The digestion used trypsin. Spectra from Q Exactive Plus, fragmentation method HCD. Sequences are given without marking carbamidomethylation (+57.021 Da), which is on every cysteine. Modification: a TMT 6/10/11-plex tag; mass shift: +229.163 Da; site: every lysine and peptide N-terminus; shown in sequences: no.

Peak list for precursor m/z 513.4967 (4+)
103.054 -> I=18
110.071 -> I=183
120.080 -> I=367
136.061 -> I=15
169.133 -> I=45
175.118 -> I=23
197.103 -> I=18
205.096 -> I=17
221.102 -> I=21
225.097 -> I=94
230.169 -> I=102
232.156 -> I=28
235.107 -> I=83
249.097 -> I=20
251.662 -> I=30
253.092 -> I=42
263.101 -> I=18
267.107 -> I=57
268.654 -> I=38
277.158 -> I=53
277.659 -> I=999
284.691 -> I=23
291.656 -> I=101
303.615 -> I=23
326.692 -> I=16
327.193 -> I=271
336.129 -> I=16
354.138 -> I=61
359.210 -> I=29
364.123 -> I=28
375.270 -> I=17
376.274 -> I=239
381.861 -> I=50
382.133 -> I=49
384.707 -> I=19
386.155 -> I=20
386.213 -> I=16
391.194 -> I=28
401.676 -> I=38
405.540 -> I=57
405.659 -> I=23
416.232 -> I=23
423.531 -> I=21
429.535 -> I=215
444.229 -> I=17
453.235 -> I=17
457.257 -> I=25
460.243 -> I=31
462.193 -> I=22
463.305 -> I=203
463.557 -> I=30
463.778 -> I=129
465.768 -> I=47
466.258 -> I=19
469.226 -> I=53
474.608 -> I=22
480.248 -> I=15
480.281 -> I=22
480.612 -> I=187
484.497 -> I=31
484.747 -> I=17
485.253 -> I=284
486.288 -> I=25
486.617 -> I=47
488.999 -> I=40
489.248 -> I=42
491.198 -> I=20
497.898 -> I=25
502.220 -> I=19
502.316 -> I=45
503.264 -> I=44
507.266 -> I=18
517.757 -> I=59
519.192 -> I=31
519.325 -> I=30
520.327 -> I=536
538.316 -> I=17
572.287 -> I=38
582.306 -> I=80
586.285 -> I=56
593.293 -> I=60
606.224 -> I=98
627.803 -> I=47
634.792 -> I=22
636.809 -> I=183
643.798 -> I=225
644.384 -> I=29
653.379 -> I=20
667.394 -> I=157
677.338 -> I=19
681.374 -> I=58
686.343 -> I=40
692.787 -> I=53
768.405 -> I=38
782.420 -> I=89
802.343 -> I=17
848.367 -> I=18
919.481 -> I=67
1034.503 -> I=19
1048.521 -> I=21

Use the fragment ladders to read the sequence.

The precursor is at m/z 513.4967, its charge is 4+, and its neutral mass is 2049.958 Da.

y-ion series, C-terminus onward, starting at 19.018 (water plus a proton):
y1 376.274: +357.256 = K(+229.16)
y2 463.305: +87.031 = S
y3 520.327: +57.022 = G
y4 667.394: +147.067 = F
y5 782.420: +115.026 = D
y6 919.481: +137.061 = H
y7 1048.521: +129.040 = E
From the final y ion to the full peptide (MH+): 1002.44 = an unassigned stretch

b ions read from the N-terminal end; the starting point is a proton (1.007):
b1 359.210: +358.203 = E with the terminal +229.16
b2 416.232: +57.022 = G

Given the precursor mass, the b ion at 416.232 and the y ion at 1048.521 break bonds that are 587.22 apart: an unassigned stretch

From these steps alone: EG[gap 587.22]EHDFGSK.

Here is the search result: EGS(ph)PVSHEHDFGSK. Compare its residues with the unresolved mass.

587.22 = S(ph)PVSH (calculated 587.210)
Calculated mass 2049.956 Da; observed 2049.958 Da.

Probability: 0.95
Fragment annotation: {"y1": 376.27, "y2": 463.31, "y2++": 232.16, "y3": 520.33, "y4": 667.39, "y5": 782.42, "y6": 919.48, "y6++": 460.24, "y7": 1048.52, "y8++": 593.29, "y9++": 636.81, "y10++": 686.34, "b1": 359.21, "b2": 416.23, "b7++": 502.22, "b10++": 692.79, "b10+++": 462.19, "y3-H2O": 502.32, "y3-H2O++": 251.66, "y9-H2O++": 627.80, "y10-H2O++": 677.34, "b3-H3PO4": 485.25, "b4-H3PO4": 582.31, "b5-H3PO4": 681.37, "b6-H3PO4": 768.41, "b6-H2O": 848.37, "b7-H3PO4++": 453.24, "b8-H3PO4": 1034.50, "b8-H3PO4++": 517.76, "b9-H3PO4++": 586.29, "b10-H3PO4++": 643.80, "precursor-H3PO4++++": 489.00, "int. SH-CO": 197.10, "int. FG": 205.10, "int. SH": 225.10, "int. DF-CO": 235.11, "int. HE-H2O": 249.10, "int. HD": 253.09, "int. DF": 263.10, "int. HE": 267.11, "int. SHE-H2O": 336.13, "int. SHE": 354.14, "int. S(ph)PV": 364.12, "int. EHD": 382.13, "int. SHEH": 491.20, "int. HEHD": 519.19, "Imm-H": 110.07, "Imm-F": 120.08, "intact tag": 230.17, "precursor-H3PO4++++ isotope": 489.25}